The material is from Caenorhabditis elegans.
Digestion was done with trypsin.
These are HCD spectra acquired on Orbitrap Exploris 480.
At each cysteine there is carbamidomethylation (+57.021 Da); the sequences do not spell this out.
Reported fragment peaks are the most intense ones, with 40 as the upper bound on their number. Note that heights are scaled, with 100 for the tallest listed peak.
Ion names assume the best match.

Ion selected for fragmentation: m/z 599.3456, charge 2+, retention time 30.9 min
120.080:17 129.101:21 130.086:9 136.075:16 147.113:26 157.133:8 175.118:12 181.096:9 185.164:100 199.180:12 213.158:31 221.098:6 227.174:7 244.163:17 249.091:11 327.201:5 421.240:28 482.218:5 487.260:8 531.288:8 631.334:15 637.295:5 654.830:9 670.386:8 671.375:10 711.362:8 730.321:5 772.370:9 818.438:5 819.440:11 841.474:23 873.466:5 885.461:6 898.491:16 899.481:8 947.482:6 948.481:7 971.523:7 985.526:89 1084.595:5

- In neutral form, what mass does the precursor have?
  1196.677 Da; that is (m/z − 1.00728) times 2.

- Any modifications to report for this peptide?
  The answer is no.

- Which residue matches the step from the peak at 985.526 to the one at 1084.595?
  The difference is 99.069, which corresponds to valine (V), residue mass 99.068.

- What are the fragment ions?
  129.101 is y1-H2O+ | 130.086 is y1-NH3+ | 147.113 is y1+ | 185.164 is a2+ | 213.158 is b2+ | 421.240 is y7++ | 631.334 is y5+ | 841.474 is y7+ | 898.491 is y8+ | 985.526 is y9+ | 1084.595 is y10+

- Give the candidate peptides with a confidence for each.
  LVSGPIDQIQK, 0.99